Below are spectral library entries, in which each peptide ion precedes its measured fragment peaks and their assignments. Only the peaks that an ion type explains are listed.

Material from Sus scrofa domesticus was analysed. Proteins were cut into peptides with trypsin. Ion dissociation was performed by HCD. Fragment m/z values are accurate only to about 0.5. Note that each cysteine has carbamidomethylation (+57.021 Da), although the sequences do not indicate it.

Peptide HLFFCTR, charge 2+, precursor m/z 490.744
175.15:125 [y1]
223.21:757 [a2]
234.13:50 [b2-NH3]
251.16:581 [b2]
380.19:214 [b3-H2O]
398.19:71 [b3]
419.14:89 [y3-NH3]
436.17:46 [y3]
481.97:92 [p-H2O++]
583.24:189 [y4]
730.35:1000 [y5]
843.40:413 [y6]
Assignment confidence: 0.99